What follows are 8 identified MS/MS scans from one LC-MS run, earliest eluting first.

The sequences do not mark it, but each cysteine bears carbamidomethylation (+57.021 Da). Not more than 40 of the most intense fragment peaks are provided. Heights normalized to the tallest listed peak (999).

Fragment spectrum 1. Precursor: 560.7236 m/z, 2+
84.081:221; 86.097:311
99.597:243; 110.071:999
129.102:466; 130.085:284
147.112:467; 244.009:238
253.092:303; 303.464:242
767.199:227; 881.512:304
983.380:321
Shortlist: {"HDDNMTMEK": "90%"}
Mods: none
Monoisotopic mass: 1119.4325 Da
Error: +0.1 ppm
Assignments: y(1) +K 147.112; y(8) 983.380; b(2) +HD 253.092; y(1)-H2O 129.102; y(1)-NH3 130.085; immonium K-NH3 84.081; immonium H 110.071

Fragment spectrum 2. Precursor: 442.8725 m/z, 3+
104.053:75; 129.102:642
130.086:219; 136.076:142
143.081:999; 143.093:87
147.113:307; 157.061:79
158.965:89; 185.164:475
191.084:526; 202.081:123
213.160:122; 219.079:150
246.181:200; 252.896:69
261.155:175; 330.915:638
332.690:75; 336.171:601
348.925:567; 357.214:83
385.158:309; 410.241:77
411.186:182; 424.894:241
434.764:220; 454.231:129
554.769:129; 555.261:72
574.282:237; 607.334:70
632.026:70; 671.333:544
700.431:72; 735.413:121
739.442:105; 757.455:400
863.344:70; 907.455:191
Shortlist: {"SMSNGDTMKEVK": "90%"}
Mods: none
Monoisotopic mass: 1325.5955 Da
Error: +0.1 ppm
Assignments: y(1) +K 147.113; y(2) +V 246.181; y(6) 735.413; y(8) +GD 907.455; y(8)++ 454.231; y(10)++ +SN 554.769; b(2) +SM 219.079; y(1)-H2O 129.102; y(1)-NH3 130.086; y(3)-H2O 357.214; a(2) 191.084; immonium M 104.053

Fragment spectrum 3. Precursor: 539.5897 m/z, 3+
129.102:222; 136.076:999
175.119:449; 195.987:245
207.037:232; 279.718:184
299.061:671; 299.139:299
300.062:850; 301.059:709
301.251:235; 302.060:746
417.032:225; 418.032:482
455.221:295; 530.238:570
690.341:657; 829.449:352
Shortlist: {"YYKDQTQSEVAER": "90%"}
Mods: none
Monoisotopic mass: 1615.7478 Da
Error: -0.3 ppm
Assignments: y(1) +R 175.119; y(6) 690.341; b(3) +YYK 455.221; a(2) 299.139; immonium Y 136.076

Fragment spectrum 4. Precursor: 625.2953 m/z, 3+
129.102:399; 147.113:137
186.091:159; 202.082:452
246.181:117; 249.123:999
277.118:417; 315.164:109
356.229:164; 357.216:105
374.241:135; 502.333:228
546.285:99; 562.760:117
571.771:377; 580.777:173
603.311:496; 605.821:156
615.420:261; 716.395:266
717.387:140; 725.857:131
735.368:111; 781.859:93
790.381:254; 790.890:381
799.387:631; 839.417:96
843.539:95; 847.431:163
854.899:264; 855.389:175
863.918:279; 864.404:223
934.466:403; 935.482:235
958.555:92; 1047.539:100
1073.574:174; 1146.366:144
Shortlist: {"FEEEEHDDDIIKQVK": "90%"}
Mods: none
Monoisotopic mass: 1872.8741 Da
Error: -5.4 ppm
Assignments: y(1) +K 147.113; y(2) +V 246.181; y(3) +Q 374.241; y(4) +K 502.333; y(5) +I 615.420; y(7) +DI 843.539; y(8) +D 958.555; y(9) +D 1073.574; y(10)++ +H 605.821; y(13)++ +EEE 799.387; y(14)++ +E 863.918; b(2) +FE 277.118; b(9) 1146.366; b(14)++ 864.404; y(1)-H2O 129.102; y(3)-H2O 356.229; y(3)-NH3 357.216; y(12)-H2O++ 725.857; y(13)-H2O++ 790.381; y(13)-NH3++ 790.890; y(14)-H2O++ 854.899; b(14)-H2O++ 855.389; a(2) 249.123
Apparently also in the isolation window: SNISMIGPTGSGK, charge 2, m/z 624.82; its peaks: b(2) 202.082; b(3) 315.164; y(6) 546.285; y(7) 603.311; y(8) 716.395; y(9) 847.431; y(10) 934.466

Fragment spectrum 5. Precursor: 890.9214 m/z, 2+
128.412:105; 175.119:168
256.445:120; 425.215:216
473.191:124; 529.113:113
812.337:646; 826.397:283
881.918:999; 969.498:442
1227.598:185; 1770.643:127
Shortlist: {"EALVREGVDEEESYR": "90%"}
Mods: none
Monoisotopic mass: 1779.8275 Da
Error: +0.4 ppm
Assignments: y(1) +R 175.119; y(3) +SY 425.215; y(6) +EEE 812.337; y(14)++ 826.397; b(9) 969.498; b(11) +EE 1227.598; precursor-H2O++ 881.918

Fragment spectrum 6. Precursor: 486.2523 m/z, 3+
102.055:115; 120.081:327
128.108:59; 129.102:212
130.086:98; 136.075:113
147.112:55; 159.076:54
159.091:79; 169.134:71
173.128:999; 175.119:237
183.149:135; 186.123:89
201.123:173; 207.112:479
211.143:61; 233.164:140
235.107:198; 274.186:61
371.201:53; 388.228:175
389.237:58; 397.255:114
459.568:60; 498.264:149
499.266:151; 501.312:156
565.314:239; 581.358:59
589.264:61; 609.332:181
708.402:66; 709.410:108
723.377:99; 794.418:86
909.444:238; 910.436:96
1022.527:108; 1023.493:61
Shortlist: {"SISFIDANPDHLK": "99%"}
Mods: none
Monoisotopic mass: 1455.7358 Da
Error: -0.5 ppm
Assignments: y(1) +K 147.112; y(3) +HL 397.255; y(5) +PD 609.332; y(6) +N 723.377; y(7) +A 794.418; y(8) +D 909.444; y(9) +I 1022.527; b(2) +SI 201.123; y(1)-H2O 129.102; y(1)-NH3 130.086; a(2) 173.128; internal SF-CO 207.112; internal SF 235.107; immonium F 120.081

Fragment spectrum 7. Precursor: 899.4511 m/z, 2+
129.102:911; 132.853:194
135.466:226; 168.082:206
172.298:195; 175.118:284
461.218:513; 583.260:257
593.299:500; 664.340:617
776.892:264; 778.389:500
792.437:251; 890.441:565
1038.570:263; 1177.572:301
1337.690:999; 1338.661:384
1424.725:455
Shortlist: {"NMKSPSDIYAQQFLR": "90%"}
Mods: none
Monoisotopic mass: 1796.8880 Da
Error: -0.2 ppm
Assignments: y(1) +R 175.118; y(8) 1038.570; y(11) +PSD 1337.690; y(12) +S 1424.725; b(4) 461.218; precursor-H2O++ 890.441

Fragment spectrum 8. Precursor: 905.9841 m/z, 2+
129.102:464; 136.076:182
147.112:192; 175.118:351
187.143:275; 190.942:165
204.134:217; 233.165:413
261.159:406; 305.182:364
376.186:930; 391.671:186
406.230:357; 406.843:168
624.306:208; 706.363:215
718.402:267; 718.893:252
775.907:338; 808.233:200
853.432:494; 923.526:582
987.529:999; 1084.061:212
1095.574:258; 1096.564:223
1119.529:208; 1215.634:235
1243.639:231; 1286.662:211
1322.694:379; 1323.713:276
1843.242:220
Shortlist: {"FIDINLNKFSNVTTGK": "90%"}
Mods: none
Monoisotopic mass: 1809.9625 Da
Error: -4.9 ppm
Assignments: y(1) +K 147.112; y(2) +G 204.134; y(3) +T 305.182; y(4) +T 406.230; y(7) +SNV 706.363; y(8) +F 853.432; y(10) +NK 1095.574; y(12) +NL 1322.694; y(13)++ +I 718.402; y(14)++ +D 775.907; b(2) +FI 261.159; b(3) +D 376.186; y(1)-H2O 129.102; a(2) 233.165

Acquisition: Sample species: Bacillus atrophaeus ATCC 9372. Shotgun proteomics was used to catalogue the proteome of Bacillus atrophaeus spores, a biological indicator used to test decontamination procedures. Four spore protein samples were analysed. Conditions of this sample: strain: ATCC 9372; material: spores; extract: SDS-PAGE single band, trypsin digest. Enzyme: trypsin. Which instrument? Q Exactive HF.